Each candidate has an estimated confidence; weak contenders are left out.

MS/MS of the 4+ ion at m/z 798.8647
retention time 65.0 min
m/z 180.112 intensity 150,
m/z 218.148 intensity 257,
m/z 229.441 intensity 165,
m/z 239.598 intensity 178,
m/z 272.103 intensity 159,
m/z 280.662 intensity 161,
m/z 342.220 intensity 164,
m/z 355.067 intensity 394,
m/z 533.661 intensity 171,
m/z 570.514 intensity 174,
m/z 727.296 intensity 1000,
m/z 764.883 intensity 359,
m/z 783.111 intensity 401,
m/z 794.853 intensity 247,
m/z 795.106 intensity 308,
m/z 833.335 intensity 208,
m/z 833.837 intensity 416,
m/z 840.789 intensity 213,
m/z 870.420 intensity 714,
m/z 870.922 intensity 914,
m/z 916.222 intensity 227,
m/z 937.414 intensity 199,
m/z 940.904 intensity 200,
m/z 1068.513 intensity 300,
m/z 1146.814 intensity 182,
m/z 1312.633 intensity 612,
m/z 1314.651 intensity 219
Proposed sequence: C[Pyro-carbamidomethyl]KLEEM[Oxidation]GFKDTDPDSKPFSLQETYEAK
Certainty: 0.40
Neutral mass: 3191.430 Da
Interpreted peaks: y2 +AK (218.148) | y9 (1068.513) | y11 +PF (1312.633) | y15²⁺ (870.420) | b2 +C[Pyro-carbamidomethyl]K (272.103) | b12²⁺ (727.296) | b14²⁺ +PD (833.335) | b16²⁺ +SK (940.904) | b14²⁺ isotope (833.837) | y15²⁺ isotope (870.922)

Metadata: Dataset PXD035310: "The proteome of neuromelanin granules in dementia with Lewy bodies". Sample organism: Homo sapiens. The proteins were cleaved with trypsin. Fragmentation: HCD; instrument: Orbitrap Fusion Lumos.